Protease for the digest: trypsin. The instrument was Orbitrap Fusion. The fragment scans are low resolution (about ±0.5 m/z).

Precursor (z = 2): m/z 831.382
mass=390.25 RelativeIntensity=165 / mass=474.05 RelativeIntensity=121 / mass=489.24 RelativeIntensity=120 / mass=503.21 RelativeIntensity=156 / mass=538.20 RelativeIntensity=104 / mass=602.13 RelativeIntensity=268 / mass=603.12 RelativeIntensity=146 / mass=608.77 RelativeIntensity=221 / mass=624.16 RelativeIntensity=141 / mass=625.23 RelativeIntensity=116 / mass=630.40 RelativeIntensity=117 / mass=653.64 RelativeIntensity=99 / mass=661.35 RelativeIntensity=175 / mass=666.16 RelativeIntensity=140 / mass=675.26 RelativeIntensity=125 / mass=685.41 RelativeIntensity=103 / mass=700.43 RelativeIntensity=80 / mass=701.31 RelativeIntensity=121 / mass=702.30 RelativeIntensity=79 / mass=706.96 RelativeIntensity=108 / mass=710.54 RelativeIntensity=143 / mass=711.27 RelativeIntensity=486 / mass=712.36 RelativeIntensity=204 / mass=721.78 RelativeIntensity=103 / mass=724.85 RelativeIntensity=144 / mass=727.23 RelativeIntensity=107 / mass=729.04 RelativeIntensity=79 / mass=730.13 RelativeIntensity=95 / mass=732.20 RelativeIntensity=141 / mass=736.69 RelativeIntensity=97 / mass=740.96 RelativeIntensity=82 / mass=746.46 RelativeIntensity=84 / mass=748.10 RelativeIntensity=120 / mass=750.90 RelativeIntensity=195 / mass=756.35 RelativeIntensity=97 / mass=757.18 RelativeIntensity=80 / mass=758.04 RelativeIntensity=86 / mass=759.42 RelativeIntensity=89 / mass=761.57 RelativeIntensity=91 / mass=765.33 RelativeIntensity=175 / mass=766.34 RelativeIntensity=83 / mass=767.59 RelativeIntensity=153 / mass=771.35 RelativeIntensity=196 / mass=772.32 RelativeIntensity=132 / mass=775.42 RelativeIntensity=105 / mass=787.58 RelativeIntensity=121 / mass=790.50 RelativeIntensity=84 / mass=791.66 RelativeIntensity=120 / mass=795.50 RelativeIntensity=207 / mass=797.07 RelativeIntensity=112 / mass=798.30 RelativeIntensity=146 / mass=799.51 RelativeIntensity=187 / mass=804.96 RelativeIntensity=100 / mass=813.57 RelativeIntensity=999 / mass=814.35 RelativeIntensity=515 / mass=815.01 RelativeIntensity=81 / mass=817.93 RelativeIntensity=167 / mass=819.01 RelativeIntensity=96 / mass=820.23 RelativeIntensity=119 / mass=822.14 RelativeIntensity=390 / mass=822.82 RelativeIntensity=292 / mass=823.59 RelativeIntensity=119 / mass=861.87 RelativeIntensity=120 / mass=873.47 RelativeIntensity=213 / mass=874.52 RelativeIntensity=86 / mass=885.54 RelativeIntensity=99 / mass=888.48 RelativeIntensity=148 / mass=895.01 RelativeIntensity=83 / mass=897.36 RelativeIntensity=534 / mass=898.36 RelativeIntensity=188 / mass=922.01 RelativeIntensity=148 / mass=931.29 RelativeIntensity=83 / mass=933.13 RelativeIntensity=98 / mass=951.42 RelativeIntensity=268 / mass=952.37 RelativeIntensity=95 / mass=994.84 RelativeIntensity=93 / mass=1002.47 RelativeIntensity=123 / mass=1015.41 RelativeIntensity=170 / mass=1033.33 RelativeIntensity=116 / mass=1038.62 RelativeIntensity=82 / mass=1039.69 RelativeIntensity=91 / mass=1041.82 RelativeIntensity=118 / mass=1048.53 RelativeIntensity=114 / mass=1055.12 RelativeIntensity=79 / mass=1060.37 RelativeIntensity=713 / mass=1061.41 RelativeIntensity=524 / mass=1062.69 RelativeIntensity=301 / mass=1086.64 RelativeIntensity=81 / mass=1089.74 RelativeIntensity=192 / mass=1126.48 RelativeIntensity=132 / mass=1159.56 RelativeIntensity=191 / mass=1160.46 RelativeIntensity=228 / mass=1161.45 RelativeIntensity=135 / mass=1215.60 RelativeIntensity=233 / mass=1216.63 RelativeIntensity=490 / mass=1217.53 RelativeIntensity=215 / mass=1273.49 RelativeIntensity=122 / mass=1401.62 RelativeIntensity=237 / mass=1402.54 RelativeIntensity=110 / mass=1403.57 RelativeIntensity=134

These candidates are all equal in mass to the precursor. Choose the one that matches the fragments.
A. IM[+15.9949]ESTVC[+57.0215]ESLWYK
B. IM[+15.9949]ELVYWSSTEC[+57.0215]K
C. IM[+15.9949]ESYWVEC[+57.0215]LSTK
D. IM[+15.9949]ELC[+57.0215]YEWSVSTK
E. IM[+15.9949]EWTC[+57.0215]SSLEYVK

IM[+15.9949]ELVYWSSTEC[+57.0215]K, candidate B.

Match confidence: secure
What each peak is: {"b3": 390.25, "b4": 503.21, "y5": 624.16, "y11++": 701.31, "y6": 711.27, "y6 isotope": 712.36, "b6": 765.33, "b6 isotope": 766.34, "parent-H2O++": 822.14, "y7": 897.36, "y7 isotope": 898.36, "b7": 951.42, "b7 isotope": 952.37, "y8": 1060.37, "y8 isotope": 1061.41, "y9": 1159.56, "y11": 1401.62, "y11 isotope": 1402.54}